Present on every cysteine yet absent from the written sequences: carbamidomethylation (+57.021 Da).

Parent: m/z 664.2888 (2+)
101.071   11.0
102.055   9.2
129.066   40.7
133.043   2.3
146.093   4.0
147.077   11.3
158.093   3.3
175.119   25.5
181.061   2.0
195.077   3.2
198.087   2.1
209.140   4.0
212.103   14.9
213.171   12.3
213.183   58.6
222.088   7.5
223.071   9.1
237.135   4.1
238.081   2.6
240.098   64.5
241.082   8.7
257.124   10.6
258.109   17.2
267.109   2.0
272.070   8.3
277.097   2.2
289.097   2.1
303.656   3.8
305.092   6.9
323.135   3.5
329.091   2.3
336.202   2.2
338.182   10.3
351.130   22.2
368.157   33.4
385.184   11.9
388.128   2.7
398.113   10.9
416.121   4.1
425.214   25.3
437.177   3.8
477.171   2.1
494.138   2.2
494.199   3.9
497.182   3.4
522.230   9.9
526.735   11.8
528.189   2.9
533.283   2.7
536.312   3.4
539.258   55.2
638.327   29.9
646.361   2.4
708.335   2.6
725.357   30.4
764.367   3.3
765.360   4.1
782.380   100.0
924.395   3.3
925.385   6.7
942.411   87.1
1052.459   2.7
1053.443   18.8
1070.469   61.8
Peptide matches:
1. EQQCGSVNSYR: 0.99
PTMs: only the fixed ones
Molecular formula: C52H82N18O21S
Theoretical neutral mass: 1326.5623 Da
Error: +0.6 ppm
Taxon: Homo sapiens
Peak labels: 101.071 is imm. Q, 102.055 is a1+, 133.043 is imm. C(cam), 158.093 is y1-NH3+, 175.119 is y1+, 240.098 is b2-H2O+, 241.082 is b2-NH3+, 257.124 is internal-QQ, 258.109 is b2+, 289.097 is internal-QC, 305.092 is internal-CGS, 338.182 is y2+, 368.157 is b3-H2O+, 425.214 is y3+, 522.230 is y4-NH3+, 526.735 is y9-H2O++, 528.189 is b4-H2O+, 539.258 is y4+, 638.327 is y5+, 708.335 is y6-NH3+, 725.357 is y6+, 764.367 is y7-H2O+, 765.360 is y7-NH3+, 782.380 is y7+, 924.395 is y8-H2O+, 925.385 is y8-NH3+, 942.411 is y8+, 1052.459 is y9-H2O+, 1053.443 is y9-NH3+, 1070.469 is y9+

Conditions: Experimental condition: material: SDS-PAGE gel band of immunoprecipitate; treatment: immunoprecipitation with monoclonal antibody; extract: antibody pull-down, in-gel digest. Digestion of the proteins employed trypsin. Ions fragmented via HCD.